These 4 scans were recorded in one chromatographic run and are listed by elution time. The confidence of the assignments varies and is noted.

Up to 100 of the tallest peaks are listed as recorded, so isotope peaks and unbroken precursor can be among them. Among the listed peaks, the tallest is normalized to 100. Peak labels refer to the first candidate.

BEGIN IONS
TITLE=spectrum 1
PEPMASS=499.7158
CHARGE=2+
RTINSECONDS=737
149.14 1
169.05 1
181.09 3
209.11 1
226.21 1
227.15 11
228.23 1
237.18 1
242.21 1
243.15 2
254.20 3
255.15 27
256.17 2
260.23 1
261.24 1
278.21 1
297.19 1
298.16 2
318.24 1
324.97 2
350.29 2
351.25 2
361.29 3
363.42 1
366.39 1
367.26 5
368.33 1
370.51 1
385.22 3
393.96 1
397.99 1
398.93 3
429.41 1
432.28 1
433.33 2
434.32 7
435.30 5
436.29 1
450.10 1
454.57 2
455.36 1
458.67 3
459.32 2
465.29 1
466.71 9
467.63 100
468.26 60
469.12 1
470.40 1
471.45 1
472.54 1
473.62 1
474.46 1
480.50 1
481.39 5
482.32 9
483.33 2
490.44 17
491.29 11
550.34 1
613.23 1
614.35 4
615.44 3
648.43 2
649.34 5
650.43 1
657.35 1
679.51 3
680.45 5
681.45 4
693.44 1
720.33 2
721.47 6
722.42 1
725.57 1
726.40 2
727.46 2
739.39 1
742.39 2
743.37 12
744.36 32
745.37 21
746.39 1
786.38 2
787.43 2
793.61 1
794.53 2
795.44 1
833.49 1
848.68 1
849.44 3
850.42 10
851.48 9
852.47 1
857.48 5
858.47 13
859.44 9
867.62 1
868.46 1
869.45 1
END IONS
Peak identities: no ion series assigned
Candidate: none found

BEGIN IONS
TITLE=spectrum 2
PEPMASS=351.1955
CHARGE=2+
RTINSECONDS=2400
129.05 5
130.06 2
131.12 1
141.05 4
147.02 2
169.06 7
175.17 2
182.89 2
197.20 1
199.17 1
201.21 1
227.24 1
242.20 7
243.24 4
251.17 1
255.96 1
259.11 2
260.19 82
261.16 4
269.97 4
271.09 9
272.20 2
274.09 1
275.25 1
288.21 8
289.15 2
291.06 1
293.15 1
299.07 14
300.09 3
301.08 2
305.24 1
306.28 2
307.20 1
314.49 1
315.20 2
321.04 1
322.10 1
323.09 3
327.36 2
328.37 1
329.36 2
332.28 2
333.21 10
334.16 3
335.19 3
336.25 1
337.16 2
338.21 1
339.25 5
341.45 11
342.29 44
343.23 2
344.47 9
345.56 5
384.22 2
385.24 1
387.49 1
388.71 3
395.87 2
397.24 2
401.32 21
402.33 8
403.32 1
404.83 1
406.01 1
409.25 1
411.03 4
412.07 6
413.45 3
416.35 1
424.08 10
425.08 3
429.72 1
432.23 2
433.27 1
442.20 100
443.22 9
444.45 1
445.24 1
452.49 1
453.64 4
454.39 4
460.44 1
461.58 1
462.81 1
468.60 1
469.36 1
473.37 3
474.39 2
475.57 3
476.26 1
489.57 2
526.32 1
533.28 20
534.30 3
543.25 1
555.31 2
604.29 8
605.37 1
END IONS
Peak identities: no ion series assigned
Candidate: none found

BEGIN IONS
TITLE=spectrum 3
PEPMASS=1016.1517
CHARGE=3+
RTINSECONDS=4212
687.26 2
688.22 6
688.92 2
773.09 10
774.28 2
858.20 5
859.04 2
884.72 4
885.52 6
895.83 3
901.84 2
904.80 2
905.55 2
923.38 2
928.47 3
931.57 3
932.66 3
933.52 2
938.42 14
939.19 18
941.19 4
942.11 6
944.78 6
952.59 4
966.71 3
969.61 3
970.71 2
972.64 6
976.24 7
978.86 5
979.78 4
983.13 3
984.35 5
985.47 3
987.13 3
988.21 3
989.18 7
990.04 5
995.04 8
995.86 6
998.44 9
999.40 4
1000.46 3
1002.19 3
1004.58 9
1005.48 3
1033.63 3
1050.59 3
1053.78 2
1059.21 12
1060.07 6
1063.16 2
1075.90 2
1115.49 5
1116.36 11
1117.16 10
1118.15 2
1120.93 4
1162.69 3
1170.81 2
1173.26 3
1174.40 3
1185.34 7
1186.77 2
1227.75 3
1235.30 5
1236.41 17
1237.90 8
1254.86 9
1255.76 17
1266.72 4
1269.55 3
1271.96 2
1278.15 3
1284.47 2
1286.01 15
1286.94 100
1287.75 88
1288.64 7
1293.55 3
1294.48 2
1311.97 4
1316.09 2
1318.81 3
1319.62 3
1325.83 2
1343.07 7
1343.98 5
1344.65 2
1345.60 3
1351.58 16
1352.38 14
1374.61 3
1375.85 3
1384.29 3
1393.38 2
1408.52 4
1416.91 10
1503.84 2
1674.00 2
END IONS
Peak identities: no ion series assigned
Candidate: unassigned

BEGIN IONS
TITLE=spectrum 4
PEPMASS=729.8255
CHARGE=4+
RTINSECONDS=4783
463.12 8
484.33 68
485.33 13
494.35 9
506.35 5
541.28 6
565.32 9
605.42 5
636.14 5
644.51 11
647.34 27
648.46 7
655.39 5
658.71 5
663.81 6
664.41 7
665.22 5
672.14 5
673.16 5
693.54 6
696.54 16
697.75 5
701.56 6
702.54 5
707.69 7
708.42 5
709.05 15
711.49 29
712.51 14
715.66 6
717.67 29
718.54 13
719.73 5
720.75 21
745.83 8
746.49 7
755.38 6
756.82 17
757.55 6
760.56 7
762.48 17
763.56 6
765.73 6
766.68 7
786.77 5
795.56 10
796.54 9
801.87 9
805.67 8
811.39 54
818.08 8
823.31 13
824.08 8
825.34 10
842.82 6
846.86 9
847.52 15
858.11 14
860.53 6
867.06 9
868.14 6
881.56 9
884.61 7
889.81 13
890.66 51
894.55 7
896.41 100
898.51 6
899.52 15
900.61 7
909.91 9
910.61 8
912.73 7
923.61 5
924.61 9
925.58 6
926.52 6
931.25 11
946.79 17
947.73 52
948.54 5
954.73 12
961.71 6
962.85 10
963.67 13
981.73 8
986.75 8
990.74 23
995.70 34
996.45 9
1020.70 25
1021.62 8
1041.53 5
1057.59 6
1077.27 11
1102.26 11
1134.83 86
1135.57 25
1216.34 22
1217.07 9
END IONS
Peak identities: no ion series assigned
Candidate: not identified

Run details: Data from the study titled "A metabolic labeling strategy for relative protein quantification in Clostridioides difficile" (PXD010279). Species of origin: Clostridioides difficile 630. Sample conditions: strain: 630Δerm; material: cells; extract: cytosolic protein fraction; medium: brain heart infusion (BHI) complex medium; time: late exponential phase; internal standard: 15N-labelled cells grown on 15N-CDCM. Enzyme: trypsin. Fragmentation: CID; instrument: LTQ Orbitrap Velos. Fragment tolerance: 0.5 m/z.